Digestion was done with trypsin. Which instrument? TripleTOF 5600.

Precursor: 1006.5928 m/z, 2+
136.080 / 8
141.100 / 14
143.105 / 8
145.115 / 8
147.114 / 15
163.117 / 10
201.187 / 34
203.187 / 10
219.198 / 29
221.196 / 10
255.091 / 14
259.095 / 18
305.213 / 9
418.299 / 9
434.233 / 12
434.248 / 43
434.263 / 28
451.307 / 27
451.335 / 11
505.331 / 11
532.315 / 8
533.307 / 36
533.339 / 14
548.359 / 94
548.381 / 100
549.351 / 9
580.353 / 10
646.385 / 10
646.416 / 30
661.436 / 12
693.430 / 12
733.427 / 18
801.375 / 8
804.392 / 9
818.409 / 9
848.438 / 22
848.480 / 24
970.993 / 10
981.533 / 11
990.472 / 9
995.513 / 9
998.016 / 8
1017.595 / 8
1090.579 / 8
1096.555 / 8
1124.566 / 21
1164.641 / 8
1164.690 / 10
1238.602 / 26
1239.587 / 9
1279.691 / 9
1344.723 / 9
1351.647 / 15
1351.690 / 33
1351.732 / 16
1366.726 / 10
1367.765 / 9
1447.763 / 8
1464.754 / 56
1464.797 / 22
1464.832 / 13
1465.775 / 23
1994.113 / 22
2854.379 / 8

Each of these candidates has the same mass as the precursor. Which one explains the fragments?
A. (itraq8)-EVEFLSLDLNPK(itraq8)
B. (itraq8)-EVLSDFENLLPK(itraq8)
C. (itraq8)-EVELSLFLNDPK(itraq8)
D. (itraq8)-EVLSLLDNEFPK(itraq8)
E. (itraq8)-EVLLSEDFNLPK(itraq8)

Best fit: B

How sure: 0.99
Assigned peaks: 451.307 = y(1), 548.381 = y(2), 661.436 = y(3), 1017.595 = y(6), 1164.690 = y(7), 1279.691 = y(8), 1366.726 = y(9), 434.248 = b(1), 646.416 = b(3), 733.427 = b(4), 848.480 = b(5), 995.513 = b(6), 1124.566 = b(7), 1238.602 = b(8), 1351.690 = b(9), 1464.797 = b(10), 1447.763 = b(10)-NH3, 505.331 = a(2)